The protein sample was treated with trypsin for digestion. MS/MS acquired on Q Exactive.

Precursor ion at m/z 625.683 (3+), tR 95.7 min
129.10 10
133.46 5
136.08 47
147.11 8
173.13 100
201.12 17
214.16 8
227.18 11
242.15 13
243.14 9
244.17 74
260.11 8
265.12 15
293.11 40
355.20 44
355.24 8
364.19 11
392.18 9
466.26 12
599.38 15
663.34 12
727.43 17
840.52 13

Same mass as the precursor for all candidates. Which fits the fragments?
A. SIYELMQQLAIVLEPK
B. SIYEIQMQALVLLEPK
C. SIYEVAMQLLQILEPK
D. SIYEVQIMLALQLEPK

Selected: C, SIYEVAMQLLQILEPK. The b and y ion matches total 4 for A, 5 for B, 8 for C and 5 for D.

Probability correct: 99%
Annotated peaks: y1 = 147.11; y2 = 244.17; y5 = 599.38; y6 = 727.43; y7 = 840.52; b2 = 201.12; b3 = 364.19; b6 = 663.34; y1-H2O = 129.10; y3-H2O = 355.20; a2 = 173.13; QL-CO internal = 214.16; LL internal = 227.18; QL internal = 242.15; LE internal = 243.14; MQ internal = 260.11; YE-CO internal = 265.12; YE internal = 293.11; QLL internal = 355.24; YEV internal = 392.18; Imm-Y = 136.08